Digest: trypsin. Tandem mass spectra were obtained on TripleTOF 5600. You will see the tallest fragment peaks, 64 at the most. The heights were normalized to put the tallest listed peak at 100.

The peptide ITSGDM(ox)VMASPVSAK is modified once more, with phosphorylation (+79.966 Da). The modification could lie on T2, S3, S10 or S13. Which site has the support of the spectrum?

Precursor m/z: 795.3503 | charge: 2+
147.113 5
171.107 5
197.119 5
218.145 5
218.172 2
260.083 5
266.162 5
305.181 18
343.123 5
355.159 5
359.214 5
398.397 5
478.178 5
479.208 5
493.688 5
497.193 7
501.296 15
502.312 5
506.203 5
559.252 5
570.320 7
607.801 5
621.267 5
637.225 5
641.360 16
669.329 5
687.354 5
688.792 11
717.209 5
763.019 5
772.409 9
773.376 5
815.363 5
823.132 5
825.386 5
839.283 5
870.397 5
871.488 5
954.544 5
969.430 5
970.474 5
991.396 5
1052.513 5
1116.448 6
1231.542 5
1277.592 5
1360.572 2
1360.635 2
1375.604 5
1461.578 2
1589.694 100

Checked against y3 at 305.181 and y5 at 501.296: S10 fits, no fit for S13. For b6 at 621.267 and y9 at 969.430, S10 gives a match and placement on S3 gives none. A fit to b6 at 621.267 and y9 at 969.430 is obtained with S10 and not with T2. Site = S10; peptide = ITSGDM(ox)VMAS(ph)PVSAK.

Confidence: high, 95%
Annotation: [(147.113, "y1"), (305.181, "y3"), (501.296, "y5"), (570.320, "y6-H3PO4"), (621.267, "b6"), (641.360, "y7-H3PO4"), (772.409, "y8-H3PO4"), (871.488, "y9-H3PO4"), (969.430, "y9"), (1277.592, "y13-H3PO4"), (1589.694, "precursor")]